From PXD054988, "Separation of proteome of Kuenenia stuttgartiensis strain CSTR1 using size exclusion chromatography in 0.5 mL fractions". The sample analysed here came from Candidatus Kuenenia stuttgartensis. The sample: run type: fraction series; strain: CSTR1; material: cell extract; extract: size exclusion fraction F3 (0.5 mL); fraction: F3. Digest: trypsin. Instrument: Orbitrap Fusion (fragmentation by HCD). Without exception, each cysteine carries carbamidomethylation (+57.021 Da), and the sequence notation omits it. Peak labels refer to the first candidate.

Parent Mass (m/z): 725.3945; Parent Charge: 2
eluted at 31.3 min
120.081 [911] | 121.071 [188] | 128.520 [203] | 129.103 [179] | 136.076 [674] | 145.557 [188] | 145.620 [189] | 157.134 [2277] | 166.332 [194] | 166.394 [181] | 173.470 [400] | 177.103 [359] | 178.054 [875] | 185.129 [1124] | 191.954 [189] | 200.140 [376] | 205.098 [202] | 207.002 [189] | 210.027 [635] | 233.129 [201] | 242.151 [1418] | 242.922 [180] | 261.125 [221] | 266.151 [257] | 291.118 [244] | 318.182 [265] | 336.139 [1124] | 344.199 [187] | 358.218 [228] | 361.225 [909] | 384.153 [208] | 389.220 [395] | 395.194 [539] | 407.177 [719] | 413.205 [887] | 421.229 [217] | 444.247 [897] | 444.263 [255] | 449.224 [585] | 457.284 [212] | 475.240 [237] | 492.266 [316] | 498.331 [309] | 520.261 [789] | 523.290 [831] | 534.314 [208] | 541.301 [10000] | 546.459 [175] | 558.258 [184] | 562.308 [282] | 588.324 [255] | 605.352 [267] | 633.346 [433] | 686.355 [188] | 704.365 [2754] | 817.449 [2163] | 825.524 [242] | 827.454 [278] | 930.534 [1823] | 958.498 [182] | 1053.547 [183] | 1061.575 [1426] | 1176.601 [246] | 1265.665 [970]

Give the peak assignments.
  444.25 y4+
  541.30 y5+
  704.37 y6+
  817.45 y7+
  930.53 y8+
  1061.58 y9+
  1265.67 y11+
  185.13 b2+
  242.15 b3+
  389.22 b4+
  520.26 b5+
  633.35 b6+
  129.10 y1-H2O+
  523.29 y5-H2O+
  686.36 y6-H2O+
  157.13 a2+
  361.23 a4+
  492.27 a5+
  605.35 a6+
  177.10 int GF-CO
  205.10 int GF
  233.13 int YP-CO
  261.13 int YP
  266.15 int PPA
  318.18 int IGF
  336.14 int GFM
  358.22 int MIL
  395.19 int PPAE
  449.22 int IGFM
  120.08 imm(F)
  136.08 imm(Y)

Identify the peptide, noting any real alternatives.
AIGFMILYPPAEK (confidence 99%)

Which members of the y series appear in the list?
y4, y5, y6, y7, y8, y9 and y11.

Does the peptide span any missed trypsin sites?
There are none.